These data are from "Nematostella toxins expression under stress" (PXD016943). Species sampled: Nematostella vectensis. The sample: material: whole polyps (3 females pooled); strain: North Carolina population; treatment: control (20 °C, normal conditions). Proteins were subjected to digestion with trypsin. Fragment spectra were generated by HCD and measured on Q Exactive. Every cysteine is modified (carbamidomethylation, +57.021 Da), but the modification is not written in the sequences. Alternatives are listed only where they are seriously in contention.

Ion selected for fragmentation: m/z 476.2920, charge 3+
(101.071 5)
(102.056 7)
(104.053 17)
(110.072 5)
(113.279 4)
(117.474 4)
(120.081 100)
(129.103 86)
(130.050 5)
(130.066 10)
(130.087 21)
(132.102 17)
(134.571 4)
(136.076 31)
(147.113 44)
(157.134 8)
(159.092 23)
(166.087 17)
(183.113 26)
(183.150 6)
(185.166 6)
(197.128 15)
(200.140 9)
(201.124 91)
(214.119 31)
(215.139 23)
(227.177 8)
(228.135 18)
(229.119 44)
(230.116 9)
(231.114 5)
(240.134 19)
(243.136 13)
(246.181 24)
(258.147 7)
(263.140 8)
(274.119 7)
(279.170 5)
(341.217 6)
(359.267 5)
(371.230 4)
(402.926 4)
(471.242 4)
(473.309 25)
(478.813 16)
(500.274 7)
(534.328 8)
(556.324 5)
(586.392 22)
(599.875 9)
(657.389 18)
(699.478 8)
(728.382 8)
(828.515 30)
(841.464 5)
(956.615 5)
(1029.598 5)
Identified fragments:
ion	m/z
y1	147.113
y2	246.181
y3	359.267
y4	473.309
y5	586.392
y6	699.478
y7	828.515
y8	956.615
y8++	478.813
y10++	599.875
y11++	657.389
b2	229.119
b4	471.242
b6	728.382
b7	841.464
y1-H2O	129.103
y1-NH3	130.087
y9-H2O++	534.328
a2	201.124
int(IIN)	341.217
int(LEK)	371.230
int(LEKE)	500.274
immonium E	102.056
ID: LDLEKEIINLVK
Estimated probability: 99%
Precursor mass error: +6.9 ppm
Explained intensity: 51%
Source protein: ADF-H domain-containing protein (NEMVEDRAFT_v1g181605, A7RT59)
Taxon: Nematostella vectensis
Measured neutral mass: 1425.854 Da
Residues the ladder does not order: L3-E4